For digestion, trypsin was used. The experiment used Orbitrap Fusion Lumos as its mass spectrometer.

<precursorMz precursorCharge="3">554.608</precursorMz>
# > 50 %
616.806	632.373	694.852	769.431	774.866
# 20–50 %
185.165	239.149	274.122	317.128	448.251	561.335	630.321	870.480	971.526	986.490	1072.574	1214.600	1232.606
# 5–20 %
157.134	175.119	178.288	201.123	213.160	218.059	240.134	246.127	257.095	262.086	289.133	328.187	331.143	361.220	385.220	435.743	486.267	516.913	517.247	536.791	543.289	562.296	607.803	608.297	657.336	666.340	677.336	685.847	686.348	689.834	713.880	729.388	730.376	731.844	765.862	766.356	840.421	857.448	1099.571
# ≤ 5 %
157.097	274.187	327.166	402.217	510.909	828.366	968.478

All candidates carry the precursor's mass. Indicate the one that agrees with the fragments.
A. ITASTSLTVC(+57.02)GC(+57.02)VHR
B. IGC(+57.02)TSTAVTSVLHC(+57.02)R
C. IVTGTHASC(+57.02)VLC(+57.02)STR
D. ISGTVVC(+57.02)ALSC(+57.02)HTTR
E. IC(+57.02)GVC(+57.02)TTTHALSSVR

Answer: E
Count of matched b and y ions: 2 for A, 6 for B, 3 for C, 3 for D and 21 for E.

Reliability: 0.99
Matched peaks: y13^2 694.852, y11^2 616.806, y14^2 774.866, y6 632.373, y7 769.431, y9 971.526, y10 1072.574, y8 870.480, int. C(+57.02)GV 317.128, y5 561.335, b2 274.122, y11 1232.606, y4 448.251, y11-18 1214.600, y1 175.119, int. C(+57.02)G 218.059, a2 246.127, y14^3 iso1 517.247, y12^2 666.340, y11-18^2 607.803, y10^2 536.791, y14^3 516.913, y14-17^2 766.356, y7^2 385.220, y11-17^2 608.297, int. LS 201.123, b3 331.143, y9^2 486.267, y14-18^2 765.862, y8^2 435.743, y13-18^2 iso1 686.348, y13-18^2 685.847, y3 361.220, int. C(+57.02)T 262.086, y12-18^2 657.336, int. GV 157.097, y2 274.187